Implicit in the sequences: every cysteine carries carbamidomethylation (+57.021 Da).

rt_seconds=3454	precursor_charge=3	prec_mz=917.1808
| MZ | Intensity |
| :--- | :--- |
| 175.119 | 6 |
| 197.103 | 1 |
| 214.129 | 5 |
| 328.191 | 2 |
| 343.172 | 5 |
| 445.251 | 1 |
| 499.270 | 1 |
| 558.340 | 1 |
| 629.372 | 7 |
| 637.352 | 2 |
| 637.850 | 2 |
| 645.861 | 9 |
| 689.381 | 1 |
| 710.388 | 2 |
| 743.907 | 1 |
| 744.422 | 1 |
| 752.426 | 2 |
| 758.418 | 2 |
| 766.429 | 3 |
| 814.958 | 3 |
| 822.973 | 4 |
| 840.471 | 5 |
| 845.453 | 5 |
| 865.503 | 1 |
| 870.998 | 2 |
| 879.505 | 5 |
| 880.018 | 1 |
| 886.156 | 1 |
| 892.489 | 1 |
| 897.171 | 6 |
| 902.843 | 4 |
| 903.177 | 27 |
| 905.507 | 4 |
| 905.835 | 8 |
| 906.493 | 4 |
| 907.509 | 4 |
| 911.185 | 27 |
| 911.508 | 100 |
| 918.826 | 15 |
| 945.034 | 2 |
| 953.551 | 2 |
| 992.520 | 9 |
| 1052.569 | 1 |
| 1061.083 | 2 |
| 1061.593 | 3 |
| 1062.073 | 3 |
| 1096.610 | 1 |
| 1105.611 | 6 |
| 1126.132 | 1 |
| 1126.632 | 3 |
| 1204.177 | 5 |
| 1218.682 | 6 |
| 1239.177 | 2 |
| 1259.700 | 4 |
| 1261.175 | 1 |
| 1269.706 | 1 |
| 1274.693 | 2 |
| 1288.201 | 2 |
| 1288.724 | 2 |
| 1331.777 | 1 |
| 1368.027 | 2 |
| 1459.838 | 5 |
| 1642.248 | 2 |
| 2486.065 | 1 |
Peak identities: {"175.119": "y1 +R", "445.251": "y5", "558.340": "y6 +L", "629.372": "y7 +A", "758.418": "y8 +E", "845.453": "y9 +S", "992.520": "y10 +F", "1105.611": "y11 +I", "1218.682": "y12 +I", "1331.777": "y13 +I", "1459.838": "y14 +Q", "1126.132": "y20(2+)", "1204.177": "y21(2+) +R", "214.129": "b2 +GR", "343.172": "b3 +E", "499.270": "b4 +R", "328.191": "b5(2+) +R", "645.861": "b10(2+)", "766.429": "b12(2+) +QI", "822.973": "b13(2+) +I", "879.505": "b14(2+) +I", "1061.083": "b17(2+) +FSE", "1096.610": "b18(2+) +A", "1288.201": "b23(2+)", "1259.700": "y22-18(2+)", "197.103": "b2-17", "637.352": "b5-18", "870.998": "b14-17(2+)", "1052.569": "b17-17(2+)", "911.185": "p-18(3+)", "911.508": "p-17(3+)", "1061.593": "b17(2+) 13C", "1126.632": "y20(2+) 13C"}
Suggested sequence: GRERRVFLFEQIIIFSEALGGGVR (prob. 99%)
Modifications: none; Elemental formula: C125H201N37O33; Precursor mass error: +0.7 ppm; Bonds covered: 15 of 23; Protein match: Rho guanine nucleotide exchange factor 25 (ARHGEF25, Q86VW2); Residues: 376-399; Taxon: Homo sapiens; Measured neutral mass: 2748.521 Da

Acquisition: Taxonomy: Homo sapiens. Digestion protease: trypsin. Ions fragmented via HCD.